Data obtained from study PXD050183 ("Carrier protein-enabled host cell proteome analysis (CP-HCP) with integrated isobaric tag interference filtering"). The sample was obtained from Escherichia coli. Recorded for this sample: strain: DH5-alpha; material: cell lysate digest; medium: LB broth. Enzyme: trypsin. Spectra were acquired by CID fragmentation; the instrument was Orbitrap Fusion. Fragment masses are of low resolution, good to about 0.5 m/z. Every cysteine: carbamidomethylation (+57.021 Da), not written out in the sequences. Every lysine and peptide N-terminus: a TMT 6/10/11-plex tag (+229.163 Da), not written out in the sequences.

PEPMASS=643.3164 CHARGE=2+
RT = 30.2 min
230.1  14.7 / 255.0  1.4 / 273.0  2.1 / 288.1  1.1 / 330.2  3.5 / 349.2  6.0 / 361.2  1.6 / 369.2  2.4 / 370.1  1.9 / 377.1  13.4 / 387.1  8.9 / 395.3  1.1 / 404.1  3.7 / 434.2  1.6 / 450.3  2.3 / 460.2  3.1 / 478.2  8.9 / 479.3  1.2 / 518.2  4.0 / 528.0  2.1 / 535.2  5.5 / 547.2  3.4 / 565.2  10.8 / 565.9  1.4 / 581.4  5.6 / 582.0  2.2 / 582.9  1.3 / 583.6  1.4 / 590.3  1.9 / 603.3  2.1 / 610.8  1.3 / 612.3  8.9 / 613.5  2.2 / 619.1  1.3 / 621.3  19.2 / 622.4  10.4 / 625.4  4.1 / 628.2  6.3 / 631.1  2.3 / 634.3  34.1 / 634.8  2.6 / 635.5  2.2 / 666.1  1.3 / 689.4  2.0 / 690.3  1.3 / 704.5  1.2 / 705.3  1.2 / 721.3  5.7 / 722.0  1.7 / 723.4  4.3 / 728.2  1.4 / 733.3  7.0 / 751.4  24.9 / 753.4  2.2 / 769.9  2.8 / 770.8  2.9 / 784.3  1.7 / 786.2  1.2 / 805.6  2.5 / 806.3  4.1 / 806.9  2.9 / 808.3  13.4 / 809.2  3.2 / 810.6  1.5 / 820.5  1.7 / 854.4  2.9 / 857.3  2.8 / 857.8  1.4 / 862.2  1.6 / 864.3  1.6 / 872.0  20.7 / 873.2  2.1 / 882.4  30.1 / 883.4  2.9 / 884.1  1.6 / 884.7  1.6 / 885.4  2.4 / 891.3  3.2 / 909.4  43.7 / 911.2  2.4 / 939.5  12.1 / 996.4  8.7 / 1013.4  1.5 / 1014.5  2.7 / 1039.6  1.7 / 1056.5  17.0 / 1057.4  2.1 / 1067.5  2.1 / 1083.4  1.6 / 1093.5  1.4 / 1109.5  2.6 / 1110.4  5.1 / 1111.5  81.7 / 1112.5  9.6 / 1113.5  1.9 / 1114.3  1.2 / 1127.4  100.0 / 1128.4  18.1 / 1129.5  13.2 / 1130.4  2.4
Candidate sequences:
  FTSWMGGDR	99%
Precursor mass error: +4.5 ppm | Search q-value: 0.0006 | Protein's organism: Escherichia coli | Observed mass: 1284.618 Da | Order not shown by the fragments: none
Interpreted peaks:
273.0: y(2)-NH3
330.2: y(3)-NH3
349.2: a(1)
377.1: b(1)
387.1: y(4)-NH3
404.1: y(4)
450.3: a(2)
460.2: b(2)-H2O
478.2: b(2)
479.3: b(2) isotope
518.2: y(5)-NH3
535.2: y(5)
547.2: b(3)-H2O
565.2: b(3)
634.3: precursor-H2O 2+
721.3: y(6)
723.4: a(4)
733.3: b(4)-H2O
751.4: b(4)
808.3: y(7)
809.2: y(7) isotope
854.4: a(5)
882.4: b(5)
883.4: b(5) isotope
891.3: y(8)-H2O
909.4: y(8)
939.5: b(6)
996.4: b(7)
1111.5: b(8)
1112.5: b(8) isotope